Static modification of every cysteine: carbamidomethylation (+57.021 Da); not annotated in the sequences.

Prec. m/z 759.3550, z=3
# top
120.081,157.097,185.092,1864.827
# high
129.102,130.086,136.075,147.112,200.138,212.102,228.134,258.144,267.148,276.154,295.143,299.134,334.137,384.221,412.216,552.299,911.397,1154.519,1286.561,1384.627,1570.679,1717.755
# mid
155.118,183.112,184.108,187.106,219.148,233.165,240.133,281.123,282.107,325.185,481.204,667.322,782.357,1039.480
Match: SPNIFFADVMDKEDDYLEK (0.99)
Modified residues: none; Elemental formula: C102H150N22O35S; Monoisotopic mass: 2275.0355 Da; Mass error: +3.4 ppm; Matched intensity: 93%; Bonds covered: 14 of 18; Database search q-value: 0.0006
Ion assignments:
imm F	120.08
y_15	1864.83
b_2	185.09
a_2	157.10
y_1-18	129.10
b_3	299.13
NI-28 internal	200.14
y_14	1717.76
PN internal	212.10
a_4	384.22
y_1	147.11
y_2-18	258.14
y_9	1154.52
FF-28 internal	267.15
imm Y	136.08
y_4	552.30
y_2	276.15
y_1-17	130.09
y_13	1570.68
NI internal	228.13
FAD internal	334.14
y_11	1384.63
y_7	911.40
b_4	412.22
FF internal	295.14
y_6	782.36
y_8	1039.48
b_3-17	282.11
b_3-18	281.12
PNI internal	325.19
y_5	667.32
FFAD internal	481.20
PN-28 internal	184.11

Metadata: For digestion, trypsin was used. Instrument: Q Exactive. Charge deconvolution was applied to those fragments whose charge was readable.